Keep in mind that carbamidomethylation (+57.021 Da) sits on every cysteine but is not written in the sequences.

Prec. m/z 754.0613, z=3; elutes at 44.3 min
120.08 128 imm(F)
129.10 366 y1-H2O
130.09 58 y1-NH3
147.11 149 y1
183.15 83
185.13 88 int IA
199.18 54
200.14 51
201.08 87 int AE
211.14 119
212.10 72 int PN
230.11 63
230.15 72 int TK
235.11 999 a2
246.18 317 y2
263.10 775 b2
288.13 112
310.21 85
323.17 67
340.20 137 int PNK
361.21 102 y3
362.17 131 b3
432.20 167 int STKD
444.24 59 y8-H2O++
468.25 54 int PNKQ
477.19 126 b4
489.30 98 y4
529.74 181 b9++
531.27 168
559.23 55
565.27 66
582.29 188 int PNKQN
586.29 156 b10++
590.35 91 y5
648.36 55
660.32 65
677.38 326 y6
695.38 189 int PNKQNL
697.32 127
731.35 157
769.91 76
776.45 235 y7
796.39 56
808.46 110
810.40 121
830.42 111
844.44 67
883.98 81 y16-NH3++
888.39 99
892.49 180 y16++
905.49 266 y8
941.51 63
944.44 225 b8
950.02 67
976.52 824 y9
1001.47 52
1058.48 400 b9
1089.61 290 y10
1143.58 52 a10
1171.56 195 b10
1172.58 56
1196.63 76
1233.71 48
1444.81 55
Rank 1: DFVDPNKQNLIAEVSTKDVK
Conf.: confident, 99%
Calculated monoisotopic mass: 2259.1747 Da
Mass error: -5.6 ppm
Explained intensity: 77%
Bonds covered: 15 of 19
Organism: Homo sapiens

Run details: The sample under study is from Homo sapiens. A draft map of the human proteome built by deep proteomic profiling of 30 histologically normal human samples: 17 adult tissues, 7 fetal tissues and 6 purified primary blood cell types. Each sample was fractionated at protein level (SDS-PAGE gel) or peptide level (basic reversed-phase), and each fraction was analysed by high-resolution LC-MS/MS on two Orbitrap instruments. Sample conditions: clinical group: histologically normal; time: fetal; material: liver; extract: basic reversed-phase peptide fractionation; method: basic reversed-phase fractionation, LTQ Orbitrap Elite; fraction: 03. Peptides were fragmented with HCD.